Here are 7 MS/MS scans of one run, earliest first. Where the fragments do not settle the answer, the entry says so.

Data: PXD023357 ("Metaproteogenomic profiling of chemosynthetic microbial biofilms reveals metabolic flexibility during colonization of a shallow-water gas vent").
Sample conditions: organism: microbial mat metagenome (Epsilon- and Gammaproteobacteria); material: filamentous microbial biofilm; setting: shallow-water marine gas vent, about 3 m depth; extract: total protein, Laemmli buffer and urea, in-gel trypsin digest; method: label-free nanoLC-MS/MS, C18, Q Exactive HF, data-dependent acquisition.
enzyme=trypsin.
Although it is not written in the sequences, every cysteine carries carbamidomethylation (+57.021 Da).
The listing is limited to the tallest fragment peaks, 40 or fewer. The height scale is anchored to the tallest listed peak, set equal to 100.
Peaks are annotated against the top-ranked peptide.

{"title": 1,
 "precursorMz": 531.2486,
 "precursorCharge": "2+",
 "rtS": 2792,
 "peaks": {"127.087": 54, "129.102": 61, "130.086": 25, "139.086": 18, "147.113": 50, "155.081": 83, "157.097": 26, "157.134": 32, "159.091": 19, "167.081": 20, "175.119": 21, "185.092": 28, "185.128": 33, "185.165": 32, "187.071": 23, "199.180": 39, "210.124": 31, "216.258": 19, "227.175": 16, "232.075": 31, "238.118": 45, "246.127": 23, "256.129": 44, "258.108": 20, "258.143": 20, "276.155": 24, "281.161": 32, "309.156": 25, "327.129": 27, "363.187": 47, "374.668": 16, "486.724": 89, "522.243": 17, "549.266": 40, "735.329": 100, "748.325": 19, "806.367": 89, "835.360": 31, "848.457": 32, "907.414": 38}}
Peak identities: a2 at 127.087; y1-H2O at 129.102; y1-NH3 at 130.086; y1 at 147.113; b2 at 155.081; imm(W) at 159.091; int. GE at 187.071; b3-H2O at 238.118; b3 at 256.129; int. AGE at 258.108; y2-H2O at 258.143; y2 at 276.155; b4-H2O at 309.156; y3 at 363.187; precursor-H2O++ at 522.243; y4 at 549.266; y6 at 735.329; y7 at 806.367; y8 at 907.414
Peptide: [Delta:H(2)C(2)]-AGTAGEWSEK
Match probability: 0.90
Other contenders: none in contention
Calculated monoisotopic mass: 1060.4825 Da
Mass error: +0.1 ppm
Explained intensity: 57%
Cleavages seen: 7 of 9
Order not shown by the fragments: A1-G2, G5-E6

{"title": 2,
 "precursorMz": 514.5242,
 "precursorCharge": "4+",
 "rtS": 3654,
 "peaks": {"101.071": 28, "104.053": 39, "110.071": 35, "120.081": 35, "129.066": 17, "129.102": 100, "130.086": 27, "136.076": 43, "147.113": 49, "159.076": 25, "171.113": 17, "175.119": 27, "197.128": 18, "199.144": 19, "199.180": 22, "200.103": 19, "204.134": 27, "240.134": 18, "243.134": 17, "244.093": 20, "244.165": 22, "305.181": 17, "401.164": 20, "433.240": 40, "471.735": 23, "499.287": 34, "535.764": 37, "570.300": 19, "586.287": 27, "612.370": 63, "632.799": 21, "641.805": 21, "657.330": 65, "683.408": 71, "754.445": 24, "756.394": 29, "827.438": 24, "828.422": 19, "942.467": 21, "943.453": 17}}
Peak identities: imm(Q) at 101.071; imm(H) at 110.071; b2-H2O++ at 120.081; int. GA at 129.066; y1-H2O at 129.102; y1-NH3 at 130.086; y1 at 147.113; int. TG at 159.076; int. AV at 171.113; int. AQ at 200.103; y2 at 204.134; b2-NH3 at 240.134; int. IE at 243.134; int. GAD at 244.093; y3 at 305.181; y5 at 433.240; y10++ at 471.735; b4 at 499.287; y12++ at 535.764; y6 at 570.300; y13++ at 586.287; b5 at 612.370; y14-NH3++ at 641.805; y7 at 657.330; b6 at 683.408; b7 at 754.445; y8 at 756.394; y9 at 827.438; y10 at 942.467
Peptide: KQIEIAAQTGADAVSHGATGK selected as M+2
Match probability: 0.99
Other contenders: none in contention
Calculated monoisotopic mass: 2052.0600 Da
Explained intensity: 78%
Cleavages seen: 15 of 20
Order not shown by the fragments: K1-E4, G10-A11, G17-A18

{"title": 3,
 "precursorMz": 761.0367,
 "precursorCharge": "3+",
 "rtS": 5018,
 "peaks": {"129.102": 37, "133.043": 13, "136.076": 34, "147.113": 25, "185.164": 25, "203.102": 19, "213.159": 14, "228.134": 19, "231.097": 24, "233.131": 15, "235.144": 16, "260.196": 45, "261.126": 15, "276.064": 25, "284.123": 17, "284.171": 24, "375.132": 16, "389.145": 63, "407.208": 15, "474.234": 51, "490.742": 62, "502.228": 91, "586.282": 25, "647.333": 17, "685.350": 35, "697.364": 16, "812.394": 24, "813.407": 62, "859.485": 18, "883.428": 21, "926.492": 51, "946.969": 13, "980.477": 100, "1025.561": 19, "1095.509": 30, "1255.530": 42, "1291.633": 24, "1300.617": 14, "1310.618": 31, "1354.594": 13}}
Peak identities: y1-H2O at 129.102; imm(C(cam)) at 133.043; y1 at 147.113; int. IV-CO at 185.164; int. IV at 213.159; int. QV at 228.134; int. CD at 276.064; int. DPA at 284.123; y2 at 284.171; int. VCD at 375.132; b7++ at 407.208; y9++ at 490.742; b5 at 586.282; b6 at 685.350; y6 at 697.364; y7 at 812.394; b7 at 813.407; y8 at 883.428; b8 at 926.492; y9 at 980.477; b9 at 1025.561; y10 at 1095.509; y11 at 1255.530; b11 at 1300.617; y12 at 1354.594
Peptide: DKDQVVQIVCDPADNAEVHK selected as M+1
Match probability: 0.99
Other contenders: none in contention
Calculated monoisotopic mass: 2279.0852 Da
Explained intensity: 61%
Cleavages seen: 12 of 19
Order not shown by the fragments: D1-V5, N15-V18

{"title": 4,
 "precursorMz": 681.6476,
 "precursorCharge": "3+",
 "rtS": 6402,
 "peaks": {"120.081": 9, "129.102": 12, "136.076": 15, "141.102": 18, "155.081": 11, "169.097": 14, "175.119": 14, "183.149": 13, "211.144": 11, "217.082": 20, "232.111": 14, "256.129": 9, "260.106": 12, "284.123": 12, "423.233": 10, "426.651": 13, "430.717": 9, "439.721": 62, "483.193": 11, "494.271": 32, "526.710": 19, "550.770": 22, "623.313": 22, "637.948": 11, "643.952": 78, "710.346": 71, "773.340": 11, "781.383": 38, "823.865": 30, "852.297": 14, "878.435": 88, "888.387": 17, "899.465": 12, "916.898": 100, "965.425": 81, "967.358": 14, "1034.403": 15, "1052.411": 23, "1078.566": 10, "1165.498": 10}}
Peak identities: imm(F) at 120.081; int. PA-CO at 141.102; int. PG at 155.081; int. PA at 169.097; y1 at 175.119; a2 at 183.149; b2 at 211.144; int. TD at 217.082; int. SPA at 256.129; int. PGE at 284.123; y3 at 423.233; y8-H2O++ at 430.717; y8++ at 439.721; y4 at 494.271; y5 at 623.313; y18+++ at 643.952; y6 at 710.346; y14++ at 773.340; y7 at 781.383; y15++ at 823.865; y8 at 878.435; y16++ at 888.387; y17++ at 916.898; y18++ at 965.425; b11 at 1165.498
Peptide: IPGETNTDDLSPASEAFTR with a sodium ion in place of a proton (+21.982 Da) (unlocalised)
Match probability: 0.75
Other contenders: IPGETNTDDSLPASEAFTR with a sodium ion in place of a proton (+21.982 Da); the site is not settled, probability 0.15

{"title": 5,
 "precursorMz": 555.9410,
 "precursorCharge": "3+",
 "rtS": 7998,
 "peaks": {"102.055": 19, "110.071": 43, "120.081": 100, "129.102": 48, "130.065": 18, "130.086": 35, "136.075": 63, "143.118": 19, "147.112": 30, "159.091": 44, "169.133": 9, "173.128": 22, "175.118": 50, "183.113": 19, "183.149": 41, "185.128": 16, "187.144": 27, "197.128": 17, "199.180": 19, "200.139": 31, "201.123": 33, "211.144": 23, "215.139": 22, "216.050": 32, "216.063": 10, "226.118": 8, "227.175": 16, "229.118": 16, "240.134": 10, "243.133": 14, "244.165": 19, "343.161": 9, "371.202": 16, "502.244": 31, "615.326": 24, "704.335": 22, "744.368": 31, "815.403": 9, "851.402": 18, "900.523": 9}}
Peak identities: none made
Peptide: no confident match

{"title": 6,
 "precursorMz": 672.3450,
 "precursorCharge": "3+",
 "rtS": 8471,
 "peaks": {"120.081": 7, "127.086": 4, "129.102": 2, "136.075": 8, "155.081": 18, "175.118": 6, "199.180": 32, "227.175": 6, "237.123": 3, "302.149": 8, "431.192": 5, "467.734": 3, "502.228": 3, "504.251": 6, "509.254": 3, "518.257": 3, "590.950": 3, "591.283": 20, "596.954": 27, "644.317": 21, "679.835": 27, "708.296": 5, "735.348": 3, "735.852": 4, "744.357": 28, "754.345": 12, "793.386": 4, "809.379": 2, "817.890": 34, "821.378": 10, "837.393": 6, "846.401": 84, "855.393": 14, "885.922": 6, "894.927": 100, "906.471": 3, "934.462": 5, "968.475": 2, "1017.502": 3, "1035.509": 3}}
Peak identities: none made
Peptide: unassigned

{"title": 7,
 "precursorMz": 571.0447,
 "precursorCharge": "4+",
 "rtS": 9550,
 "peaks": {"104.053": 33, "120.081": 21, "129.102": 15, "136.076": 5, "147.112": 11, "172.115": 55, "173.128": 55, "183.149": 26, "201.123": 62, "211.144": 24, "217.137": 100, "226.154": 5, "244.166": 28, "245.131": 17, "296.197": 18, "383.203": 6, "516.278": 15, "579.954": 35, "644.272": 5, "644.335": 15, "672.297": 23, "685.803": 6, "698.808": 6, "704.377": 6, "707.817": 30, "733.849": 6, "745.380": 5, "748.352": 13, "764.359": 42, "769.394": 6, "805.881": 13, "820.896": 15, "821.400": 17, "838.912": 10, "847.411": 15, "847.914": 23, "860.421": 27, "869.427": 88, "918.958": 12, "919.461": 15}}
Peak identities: imm(M) at 104.053; imm(F) at 120.081; y1-H2O at 129.102; y1 at 147.112; int. LS-CO at 173.128; int. PL-CO at 183.149; int. LS at 201.123; int. PL at 211.144; a2 at 217.137; y2-H2O at 226.154; y2 at 244.166; b2 at 245.131; y6 at 516.278; y8 at 644.335; y15++ at 672.297; y16-H2O++ at 698.808; y16++ at 707.817; y9 at 745.380; y17++ at 764.359; y18++ at 820.896; y18++ iso1 at 821.400; y19-H2O++ at 860.421; y19++ at 869.427; y20++ at 918.958; y20++ iso1 at 919.461
Peptide: MLSIVPLLAGGGLFETGAGGSAPK, carrying a calcium ion in place of two protons (+37.947 Da) at an undetermined site
Match probability: 0.90
Other contenders: none in contention